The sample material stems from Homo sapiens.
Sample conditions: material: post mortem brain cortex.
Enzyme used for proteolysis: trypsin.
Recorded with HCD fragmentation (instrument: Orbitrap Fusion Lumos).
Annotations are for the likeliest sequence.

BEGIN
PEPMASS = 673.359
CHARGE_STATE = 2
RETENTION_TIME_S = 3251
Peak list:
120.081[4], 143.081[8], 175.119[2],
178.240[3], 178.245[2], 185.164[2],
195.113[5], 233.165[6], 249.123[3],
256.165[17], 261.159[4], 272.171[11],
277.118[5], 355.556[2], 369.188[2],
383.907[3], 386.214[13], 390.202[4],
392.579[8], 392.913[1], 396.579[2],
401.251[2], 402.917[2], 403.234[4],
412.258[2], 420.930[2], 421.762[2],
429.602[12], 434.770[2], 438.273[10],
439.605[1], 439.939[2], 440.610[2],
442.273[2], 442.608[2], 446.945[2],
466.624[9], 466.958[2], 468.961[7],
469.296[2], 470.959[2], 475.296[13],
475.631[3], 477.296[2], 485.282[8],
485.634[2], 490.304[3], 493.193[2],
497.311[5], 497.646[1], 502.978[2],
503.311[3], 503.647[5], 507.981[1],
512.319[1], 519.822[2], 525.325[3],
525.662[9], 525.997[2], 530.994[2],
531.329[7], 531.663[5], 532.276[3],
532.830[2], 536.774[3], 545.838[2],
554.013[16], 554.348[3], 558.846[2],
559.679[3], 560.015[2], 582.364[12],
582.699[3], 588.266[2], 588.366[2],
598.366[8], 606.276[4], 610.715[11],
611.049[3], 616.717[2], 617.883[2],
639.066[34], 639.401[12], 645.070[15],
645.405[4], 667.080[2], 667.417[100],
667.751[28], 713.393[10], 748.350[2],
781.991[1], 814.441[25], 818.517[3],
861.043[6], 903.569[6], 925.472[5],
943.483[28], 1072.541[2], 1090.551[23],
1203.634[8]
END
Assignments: imm. F 120.08; b1 143.08; y1 175.12; b2 256.17; y2 272.17; y3-NH3 369.19; y3 386.21; internal LFE 390.20; b3 403.23; y4 485.28; internal FETD 493.19; b4 532.28; y9-H2O(2+) 536.77; y5 598.37; y6 713.39; b6 748.35; y7 814.44; y8-H2O 925.47; y8 943.48; y9-H2O 1072.54; y9 1090.55; y10 1203.63
Sequences that fit:
* (+43.01)-VLFETDLVNPR (85%)
Formula: C60H96N16O19; Matched intensity: 29%; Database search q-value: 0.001; Residues the ladder does not order: none